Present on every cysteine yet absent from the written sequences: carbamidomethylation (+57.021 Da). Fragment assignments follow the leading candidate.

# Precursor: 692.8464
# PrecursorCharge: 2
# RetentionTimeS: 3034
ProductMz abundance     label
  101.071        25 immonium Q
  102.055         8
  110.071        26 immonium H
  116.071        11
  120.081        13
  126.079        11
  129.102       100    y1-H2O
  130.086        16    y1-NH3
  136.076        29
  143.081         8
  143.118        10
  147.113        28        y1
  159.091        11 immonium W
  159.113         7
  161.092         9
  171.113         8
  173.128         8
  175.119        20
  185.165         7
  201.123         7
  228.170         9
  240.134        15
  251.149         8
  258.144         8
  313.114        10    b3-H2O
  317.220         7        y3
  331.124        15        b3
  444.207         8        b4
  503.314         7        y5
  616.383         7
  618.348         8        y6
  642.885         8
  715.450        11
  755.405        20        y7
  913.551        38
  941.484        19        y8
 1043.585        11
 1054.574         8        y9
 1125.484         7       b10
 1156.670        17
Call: DSQLWHDSVGIK - 99%
PTMs: none
Theoretical neutral mass: 1383.6783 Da
Mass error: -0.0 ppm
Matched intensity: 52%
Bonds covered: 8 of 11
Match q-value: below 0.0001
Organism: Nasonia vitripennis
Order taken from the database: D1-Q3, S8-V9

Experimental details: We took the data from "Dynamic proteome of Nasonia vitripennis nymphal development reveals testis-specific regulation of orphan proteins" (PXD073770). The biological material was derived from Nasonia vitripennis. The sample was digested using trypsin. Spectra were acquired on Q Exactive HF.